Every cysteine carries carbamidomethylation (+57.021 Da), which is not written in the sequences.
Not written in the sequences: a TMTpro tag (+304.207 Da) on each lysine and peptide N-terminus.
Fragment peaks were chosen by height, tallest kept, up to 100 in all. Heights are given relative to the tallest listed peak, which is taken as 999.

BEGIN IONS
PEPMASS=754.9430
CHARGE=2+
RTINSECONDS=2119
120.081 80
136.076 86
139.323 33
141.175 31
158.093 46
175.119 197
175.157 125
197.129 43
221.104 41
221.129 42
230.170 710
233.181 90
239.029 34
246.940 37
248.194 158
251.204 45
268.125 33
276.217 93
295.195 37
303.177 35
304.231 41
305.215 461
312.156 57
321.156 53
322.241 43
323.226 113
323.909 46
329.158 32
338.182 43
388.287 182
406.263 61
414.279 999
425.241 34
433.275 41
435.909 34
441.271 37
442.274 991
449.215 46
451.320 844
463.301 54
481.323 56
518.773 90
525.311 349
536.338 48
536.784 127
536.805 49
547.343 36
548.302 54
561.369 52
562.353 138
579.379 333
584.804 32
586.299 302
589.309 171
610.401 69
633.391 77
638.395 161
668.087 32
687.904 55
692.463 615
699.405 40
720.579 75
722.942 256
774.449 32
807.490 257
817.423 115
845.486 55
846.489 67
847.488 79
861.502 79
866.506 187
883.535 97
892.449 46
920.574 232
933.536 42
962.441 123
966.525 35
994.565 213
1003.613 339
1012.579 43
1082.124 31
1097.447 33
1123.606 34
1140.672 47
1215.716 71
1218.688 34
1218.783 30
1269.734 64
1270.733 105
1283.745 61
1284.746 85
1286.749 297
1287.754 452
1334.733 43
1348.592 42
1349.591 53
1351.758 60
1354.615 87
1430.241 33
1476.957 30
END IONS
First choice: HM[+15.9949]LDLQK
Reliability: 99%
Competing matches: none in contention
Modifications: oxidation on M2 | Molecular formula: C54[13C]14H115N13[15N]4O18S | Calculated monoisotopic mass: 1507.8678 Da | Precursor error: +2.4 ppm | Matched intensity: 51% | From protein: Endophilin-B2 (Sh3glb2, Q5PPJ9) | Observed mass: 1507.871 Da
Identified fragments: 305.215 -> cleaved tag, 414.279 -> a1, 442.274 -> b1, 451.320 -> y1, 525.311 -> b2-CH4SO, 561.369 -> y2-H2O, 562.353 -> y2-NH3, 579.379 -> y2, 589.309 -> b2, 638.395 -> b3-CH4SO, 692.463 -> y3, 722.942 -> precursor-CH4SO++, 807.490 -> y4, 817.423 -> b4, 866.506 -> b5-CH4SO, 920.574 -> y5, 994.565 -> b6-CH4SO, 1003.613 -> y6-CH4SO

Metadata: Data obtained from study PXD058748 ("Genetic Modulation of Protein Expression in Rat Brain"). The sample was taken from Rattus norvegicus. The sample was digested using trypsin. For these measurements the instrument was Orbitrap Fusion and fragmentation was done by HCD.